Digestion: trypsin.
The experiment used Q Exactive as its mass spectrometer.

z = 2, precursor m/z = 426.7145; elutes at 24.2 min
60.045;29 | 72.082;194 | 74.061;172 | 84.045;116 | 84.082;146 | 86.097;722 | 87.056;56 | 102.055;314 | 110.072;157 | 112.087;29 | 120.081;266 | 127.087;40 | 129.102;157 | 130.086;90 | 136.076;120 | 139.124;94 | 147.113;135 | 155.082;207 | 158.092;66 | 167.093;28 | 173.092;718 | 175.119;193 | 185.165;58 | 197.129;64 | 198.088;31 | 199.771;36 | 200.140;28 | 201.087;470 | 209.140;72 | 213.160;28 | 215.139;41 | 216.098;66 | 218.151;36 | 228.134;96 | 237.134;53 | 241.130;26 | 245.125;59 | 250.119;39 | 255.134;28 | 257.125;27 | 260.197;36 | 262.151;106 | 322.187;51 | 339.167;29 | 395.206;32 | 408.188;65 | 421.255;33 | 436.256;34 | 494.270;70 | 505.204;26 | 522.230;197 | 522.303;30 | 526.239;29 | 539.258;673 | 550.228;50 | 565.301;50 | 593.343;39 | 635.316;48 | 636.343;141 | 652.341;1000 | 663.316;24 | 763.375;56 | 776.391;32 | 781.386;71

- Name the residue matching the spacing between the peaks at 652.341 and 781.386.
  Gap of 129.045 observed, consistent with residue mass 129.043 for glutamate (E).

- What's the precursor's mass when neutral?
  851.414 Da, the result of (m/z minus 1.00728) times 2.

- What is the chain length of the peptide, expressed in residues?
  Residue count: 7.

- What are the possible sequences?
  AELNYSR [99%]

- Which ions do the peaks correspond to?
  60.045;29 [S immonium] | 72.082;194 [unassigned] | 74.061;172 [unassigned] | 84.045;116 [E-H2O immonium] | 84.082;146 [unassigned] | 86.097;722 [L/I immonium] | 87.056;56 [N immonium] | 102.055;314 [E immonium] | 110.072;157 [unassigned] | 112.087;29 [R-NH3 immonium] | 120.081;266 [unassigned] | 127.087;40 [unassigned] | 129.102;157 [unassigned] | 130.086;90 [unassigned] | 136.076;120 [Y immonium] | 139.124;94 [unassigned] | 147.113;135 [unassigned] | 155.082;207 [unassigned] | 158.092;66 [y1-NH3] | 167.093;28 [unassigned] | 173.092;718 [a2] | 175.119;193 [y1] | 185.165;58 [unassigned] | 197.129;64 [unassigned] | 198.088;31 [unassigned] | 199.771;36 [unassigned] | 200.140;28 [internal-LN-CO] | 201.087;470 [b2] | 209.140;72 [unassigned] | 213.160;28 [unassigned] | 215.139;41 [unassigned] | 216.098;66 [unassigned] | 218.151;36 [unassigned] | 228.134;96 [internal-LN] | 237.134;53 [unassigned] | 241.130;26 [unassigned] | 245.125;59 [y2-NH3] | 250.119;39 [unassigned] | 255.134;28 [unassigned] | 257.125;27 [unassigned] | 260.197;36 [unassigned] | 262.151;106 [y2] | 322.187;51 [unassigned] | 339.167;29 [unassigned] | 395.206;32 [unassigned] | 408.188;65 [y3-NH3] | 421.255;33 [unassigned] | 436.256;34 [unassigned] | 494.270;70 [unassigned] | 505.204;26 [unassigned] | 522.230;197 [y4-NH3] | 522.303;30 [unassigned] | 526.239;29 [unassigned] | 539.258;673 [y4] | 550.228;50 [unassigned] | 565.301;50 [unassigned] | 593.343;39 [unassigned] | 635.316;48 [y5-NH3] | 636.343;141 [unassigned] | 652.341;1000 [y5] | 663.316;24 [unassigned] | 763.375;56 [y6-H2O] | 776.391;32 [unassigned] | 781.386;71 [y6]

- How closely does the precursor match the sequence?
  That is an error of +0.8 ppm, since the calculated m/z is 426.7141.

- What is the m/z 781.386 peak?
  m/z: 781.386 | Ion: y6 | Description: the last 6 residues (ELNYSR), charge 1+

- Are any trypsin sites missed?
  No.